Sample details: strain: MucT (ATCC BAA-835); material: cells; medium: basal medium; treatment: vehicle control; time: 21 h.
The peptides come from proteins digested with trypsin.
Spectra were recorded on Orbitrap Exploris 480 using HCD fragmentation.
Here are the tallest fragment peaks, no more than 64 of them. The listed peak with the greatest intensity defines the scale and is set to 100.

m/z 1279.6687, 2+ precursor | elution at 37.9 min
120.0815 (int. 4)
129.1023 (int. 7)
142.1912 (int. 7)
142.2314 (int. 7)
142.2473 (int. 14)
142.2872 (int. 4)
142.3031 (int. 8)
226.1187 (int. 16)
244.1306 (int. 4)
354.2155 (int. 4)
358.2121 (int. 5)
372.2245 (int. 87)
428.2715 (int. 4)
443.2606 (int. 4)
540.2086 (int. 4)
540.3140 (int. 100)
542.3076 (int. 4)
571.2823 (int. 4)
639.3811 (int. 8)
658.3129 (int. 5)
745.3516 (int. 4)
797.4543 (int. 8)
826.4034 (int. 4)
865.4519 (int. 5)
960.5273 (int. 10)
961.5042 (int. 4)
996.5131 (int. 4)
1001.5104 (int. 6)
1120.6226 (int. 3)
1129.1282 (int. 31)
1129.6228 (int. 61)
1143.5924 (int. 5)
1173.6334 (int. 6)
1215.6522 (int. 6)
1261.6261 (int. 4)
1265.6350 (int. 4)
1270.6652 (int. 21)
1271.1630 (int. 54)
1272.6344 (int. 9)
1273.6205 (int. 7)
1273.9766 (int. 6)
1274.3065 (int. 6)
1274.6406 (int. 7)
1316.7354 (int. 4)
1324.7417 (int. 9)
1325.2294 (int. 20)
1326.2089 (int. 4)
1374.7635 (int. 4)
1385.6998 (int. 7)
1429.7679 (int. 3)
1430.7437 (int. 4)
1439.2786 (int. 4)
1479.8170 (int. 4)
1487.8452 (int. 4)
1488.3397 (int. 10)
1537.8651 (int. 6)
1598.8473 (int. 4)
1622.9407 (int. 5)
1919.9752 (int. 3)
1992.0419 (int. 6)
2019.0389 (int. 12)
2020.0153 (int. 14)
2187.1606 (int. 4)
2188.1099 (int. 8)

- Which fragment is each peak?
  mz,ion
372.2245,y3
443.2606,y4
540.3140,y5
639.3811,y6
797.4543,y8
960.5273,y9
1173.6334,y12
1129.1282,y22(2+)
571.2823,b5
658.3129,b6
826.4034,b8
996.5131,b10
1143.5924,b11
1272.6344,b12
1385.6998,b13
1598.8473,b16
1919.9752,b19
2019.0389,b20
129.1023,y1-H2O
354.2155,y3-H2O
1120.6226,y22-NH3(2+)
1001.5104,b20-NH3(2+)
1270.6652,precursor-H2O(2+)
1271.1630,precursor-NH3(2+)
226.1187,int PQ
120.0815,F immonium
1129.6228,y22(2+) M+1

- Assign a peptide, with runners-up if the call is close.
  1. EGDLRSPAGIFELGGVYGTVPAPQK 99%

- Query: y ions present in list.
  y3, y4, y5, y6, y8, y9, y12 and y22.

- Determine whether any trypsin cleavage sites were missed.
  1, on the C-terminal side of R5.